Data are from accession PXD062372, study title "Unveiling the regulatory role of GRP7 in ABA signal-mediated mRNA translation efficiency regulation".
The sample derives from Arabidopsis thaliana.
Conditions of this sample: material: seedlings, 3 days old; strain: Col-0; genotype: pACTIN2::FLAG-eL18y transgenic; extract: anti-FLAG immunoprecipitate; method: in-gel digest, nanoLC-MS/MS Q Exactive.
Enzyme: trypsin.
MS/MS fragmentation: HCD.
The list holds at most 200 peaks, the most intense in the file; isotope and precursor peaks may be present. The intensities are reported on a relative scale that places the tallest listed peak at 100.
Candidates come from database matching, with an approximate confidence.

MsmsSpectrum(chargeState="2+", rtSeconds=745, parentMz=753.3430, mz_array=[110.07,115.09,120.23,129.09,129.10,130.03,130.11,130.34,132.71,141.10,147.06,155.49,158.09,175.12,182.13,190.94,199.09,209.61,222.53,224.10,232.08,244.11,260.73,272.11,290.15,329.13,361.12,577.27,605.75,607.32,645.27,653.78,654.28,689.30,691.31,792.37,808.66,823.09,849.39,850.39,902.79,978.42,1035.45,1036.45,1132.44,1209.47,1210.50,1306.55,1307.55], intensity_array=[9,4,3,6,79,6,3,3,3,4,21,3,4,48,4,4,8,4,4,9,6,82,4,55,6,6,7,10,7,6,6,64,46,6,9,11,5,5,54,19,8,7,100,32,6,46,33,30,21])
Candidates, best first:
#1 KAPC[Propionamide]GEGTNTWDR: 75%
#2 something else: 25%
Neutral mass: 1504.671 Da
Fragment annotation: y(1)-NH3+ (158.09), y(1)+ (175.12), b(2)-H2O+ (182.13), internal C[Propionamide]G (232.08), internal PC[Propionamide]-CO (244.11), internal PC[Propionamide] (272.11), y(2)+ (290.15), internal PC[Propionamide]G (329.13), internal C[Propionamide]GE (361.12), y(4)+ (577.27), y(11)-NH3++ (645.27), y(11)++ (653.78), y(11)++ isotope (654.28), y(12)++ (689.30), y(5)+ (691.31), y(6)+ (792.37), y(7)+ (849.39), y(7)+ isotope (850.39), y(8)+ (978.42), y(9)+ (1035.45), y(9)+ isotope (1036.45), y(11)+ (1306.55), y(11)+ isotope (1307.55)